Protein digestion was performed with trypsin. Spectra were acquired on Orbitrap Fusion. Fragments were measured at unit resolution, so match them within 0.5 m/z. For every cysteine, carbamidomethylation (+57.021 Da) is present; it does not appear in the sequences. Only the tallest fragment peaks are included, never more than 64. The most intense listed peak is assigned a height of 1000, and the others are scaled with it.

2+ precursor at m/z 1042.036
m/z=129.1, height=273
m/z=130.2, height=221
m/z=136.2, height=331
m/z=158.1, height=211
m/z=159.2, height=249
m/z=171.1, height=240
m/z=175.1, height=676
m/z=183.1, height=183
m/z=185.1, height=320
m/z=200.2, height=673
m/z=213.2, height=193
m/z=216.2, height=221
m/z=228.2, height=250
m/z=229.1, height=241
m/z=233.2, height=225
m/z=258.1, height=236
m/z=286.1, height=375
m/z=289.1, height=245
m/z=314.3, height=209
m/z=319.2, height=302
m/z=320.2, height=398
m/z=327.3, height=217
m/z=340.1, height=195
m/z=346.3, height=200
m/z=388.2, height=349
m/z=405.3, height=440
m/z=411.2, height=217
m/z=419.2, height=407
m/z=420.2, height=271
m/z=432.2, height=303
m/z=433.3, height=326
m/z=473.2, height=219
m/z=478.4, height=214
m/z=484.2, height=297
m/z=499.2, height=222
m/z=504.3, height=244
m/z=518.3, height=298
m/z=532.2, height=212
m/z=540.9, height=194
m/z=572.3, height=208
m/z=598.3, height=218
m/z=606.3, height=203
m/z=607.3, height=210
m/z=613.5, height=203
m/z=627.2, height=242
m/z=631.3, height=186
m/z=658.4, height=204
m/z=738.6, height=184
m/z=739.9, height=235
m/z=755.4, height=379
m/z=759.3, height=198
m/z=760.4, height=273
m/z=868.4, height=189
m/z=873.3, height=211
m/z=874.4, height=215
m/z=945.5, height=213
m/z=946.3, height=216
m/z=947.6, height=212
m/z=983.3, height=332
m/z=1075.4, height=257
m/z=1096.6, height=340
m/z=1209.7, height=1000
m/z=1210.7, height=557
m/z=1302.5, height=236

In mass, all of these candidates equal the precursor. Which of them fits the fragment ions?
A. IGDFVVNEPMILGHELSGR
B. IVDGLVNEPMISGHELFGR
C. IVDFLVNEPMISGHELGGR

IGDFVVNEPMILGHELSGR, listed as A. b and y ions matched in the spectrum: 12 for A, 2 for B and 3 for C.

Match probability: 99%
What each peak is: 158.1 (y1-NH3+), 171.1 (b2+), 175.1 (y1+), 258.1 (a3+), 286.1 (b3+), 319.2 (y3+), 405.3 (a4+), 432.2 (y4+), 433.3 (b4+), 504.3 (a5+), 613.5 (b6-H2O+), 631.3 (b6+), 755.4 (y7+), 868.4 (y8+), 874.4 (b8+), 1209.7 (y11+), 1210.7 (y11+ M+1)